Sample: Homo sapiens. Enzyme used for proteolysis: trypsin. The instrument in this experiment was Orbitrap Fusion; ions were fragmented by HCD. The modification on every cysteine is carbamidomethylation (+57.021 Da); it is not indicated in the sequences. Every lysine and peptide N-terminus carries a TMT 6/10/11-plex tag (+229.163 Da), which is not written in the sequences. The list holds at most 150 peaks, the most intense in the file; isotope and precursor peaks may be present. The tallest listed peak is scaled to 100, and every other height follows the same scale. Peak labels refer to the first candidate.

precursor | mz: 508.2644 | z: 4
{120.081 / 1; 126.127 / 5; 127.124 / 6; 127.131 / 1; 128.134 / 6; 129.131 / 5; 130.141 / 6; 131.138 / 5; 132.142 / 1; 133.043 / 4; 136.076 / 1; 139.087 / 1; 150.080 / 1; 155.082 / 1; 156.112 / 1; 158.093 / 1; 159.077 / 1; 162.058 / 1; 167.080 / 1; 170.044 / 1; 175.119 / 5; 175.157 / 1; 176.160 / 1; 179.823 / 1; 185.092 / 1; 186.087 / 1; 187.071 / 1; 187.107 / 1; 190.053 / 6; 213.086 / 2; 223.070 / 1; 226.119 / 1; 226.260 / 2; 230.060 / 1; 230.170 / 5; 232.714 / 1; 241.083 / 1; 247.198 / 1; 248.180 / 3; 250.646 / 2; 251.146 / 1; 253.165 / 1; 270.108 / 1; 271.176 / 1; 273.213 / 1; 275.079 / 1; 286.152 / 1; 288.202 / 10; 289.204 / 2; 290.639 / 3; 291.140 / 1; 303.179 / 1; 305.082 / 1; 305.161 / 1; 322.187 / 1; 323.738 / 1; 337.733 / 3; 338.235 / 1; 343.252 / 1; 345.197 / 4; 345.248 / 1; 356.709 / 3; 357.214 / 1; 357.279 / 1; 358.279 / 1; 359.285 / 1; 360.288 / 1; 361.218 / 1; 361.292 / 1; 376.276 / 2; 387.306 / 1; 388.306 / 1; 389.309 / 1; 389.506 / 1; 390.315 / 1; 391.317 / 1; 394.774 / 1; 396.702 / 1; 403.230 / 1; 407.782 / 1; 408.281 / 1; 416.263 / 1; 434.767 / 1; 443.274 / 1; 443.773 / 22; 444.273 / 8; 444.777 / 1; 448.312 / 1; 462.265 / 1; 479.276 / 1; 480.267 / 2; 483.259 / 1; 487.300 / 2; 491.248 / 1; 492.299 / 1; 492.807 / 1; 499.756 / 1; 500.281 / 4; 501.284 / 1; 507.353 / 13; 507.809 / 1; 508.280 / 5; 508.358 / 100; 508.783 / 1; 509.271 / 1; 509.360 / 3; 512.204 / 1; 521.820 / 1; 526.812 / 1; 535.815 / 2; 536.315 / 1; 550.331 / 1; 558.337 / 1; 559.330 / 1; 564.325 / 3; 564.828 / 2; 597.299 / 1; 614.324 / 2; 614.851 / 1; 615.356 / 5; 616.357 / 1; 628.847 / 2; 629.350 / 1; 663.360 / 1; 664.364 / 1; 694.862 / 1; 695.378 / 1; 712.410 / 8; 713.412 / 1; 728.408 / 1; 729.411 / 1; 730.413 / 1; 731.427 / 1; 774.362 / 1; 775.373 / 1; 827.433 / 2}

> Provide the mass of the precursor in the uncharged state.
2029.028 Da, i.e. (m/z − 1.00728) × 4.

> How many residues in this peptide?
14 residues.

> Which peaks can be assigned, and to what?
175.119 (y1 +R), 288.202 (y2 +L), 403.230 (y3 +D), 500.281 (y4 +P), 250.646 (y4^2), 614.324 (y5 +N), 774.362 (y6 +C), 337.733 (b2^2 +SK), 443.773 (b4^2 +PD), 492.299 (b5^2 +P), 535.815 (b6^2 +S), 564.325 (b7^2 +G), 628.847 (b8^2 +E), 158.093 (y1-NH3), 271.176 (y2-NH3), 483.259 (y4-NH3), 597.299 (y5-NH3), 434.767 (b4-H2O^2), 526.812 (b6-H2O^2), 133.043 (immonium C(cam)), 230.170 (intact tag), 126.127 (tag reporter), 127.124 (tag reporter), 127.131 (tag reporter), 128.134 (tag reporter), 129.131 (tag reporter), 130.141 (tag reporter), 131.138 (tag reporter), 132.142 (tag reporter 13C), 251.146 (y4^2 13C), 289.204 (y2 13C), 338.235 (b2^2 13C), 444.273 (b4^2 13C), 444.777 (b4^2 13C2), 501.284 (y4 13C), 536.315 (b6^2 13C), 564.828 (b7^2 13C), 629.350 (b8^2 13C)

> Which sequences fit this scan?
SKPDPSGECNPDLR, secure, 99%

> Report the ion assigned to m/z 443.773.
The peak at m/z 443.773 is b4^2: the first 4 residues (SKPD), charge 2+.

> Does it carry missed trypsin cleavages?
None present.

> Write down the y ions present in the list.
y1, y2, y3, y4, y5 and y6.

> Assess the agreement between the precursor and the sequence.
-1.0 ppm, based on a calculated m/z of 508.2649.